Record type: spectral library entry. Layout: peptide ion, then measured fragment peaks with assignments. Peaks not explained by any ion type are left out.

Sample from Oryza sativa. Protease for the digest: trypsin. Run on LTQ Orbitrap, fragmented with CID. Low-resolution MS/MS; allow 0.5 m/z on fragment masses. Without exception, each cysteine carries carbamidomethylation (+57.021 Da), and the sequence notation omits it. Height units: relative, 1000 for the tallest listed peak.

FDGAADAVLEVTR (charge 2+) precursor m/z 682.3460
263.18 396 = b2
391.25 172 = b4
504.24 478 = y4
505.29 101 = y4 iso1
577.20 175 = b6
617.30 791 = y5
618.41 193 = y5 iso1
648.11 194 = b7
673.28 1000 = precursor-H2O++
716.39 377 = y6
747.31 327 = b8
787.42 361 = y7
860.31 337 = b9
902.48 504 = y8
903.63 181 = y8 iso1
973.47 462 = y9
974.58 147 = y9 iso1
1088.44 188 = b11
1101.43 204 = y11
How sure: almost certain, 99%

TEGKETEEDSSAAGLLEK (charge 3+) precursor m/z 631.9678
231.18 156 = b2
258.16 117 = y2-H2O
276.19 137 = y2
288.14 154 = b3
389.28 145 = y3
510.28 441 = b9++
536.21 518 = y15+++
553.68 365 = b10++
559.24 1000 = y5
588.31 409 = b11-H2O++
597.23 327 = b11++
659.38 619 = b13-H2O++
668.40 916 = b13++
696.84 198 = b14++
701.36 520 = y7
702.40 146 = y7 iso1
744.31 154 = b15-H2O++
753.28 173 = b15++
775.46 128 = b7
788.41 701 = y8
789.51 202 = y8 iso1
800.84 121 = b16-H2O++
810.06 252 = b16++
823.52 358 = y16-H2O++
832.25 428 = y16++
874.50 697 = b17++
How sure: almost certain, 99%

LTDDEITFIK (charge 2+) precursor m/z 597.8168
187.28 24 = a2
215.00 143 = b2
407.39 53 = y3
408.56 18 = y3 iso1
508.34 128 = y4
509.21 19 = y4 iso1
556.11 83 = b5-H2O
588.71 407 = precursor-H2O++
621.46 97 = y5
659.31 30 = a6
669.28 40 = b6-H2O
687.35 59 = b6
750.41 109 = y6
751.40 39 = y6 iso1
865.48 56 = y7
980.30 1000 = y8
981.36 197 = y8 iso1
1081.41 175 = y9
1082.44 34 = y9 iso1
How sure: almost certain, 99%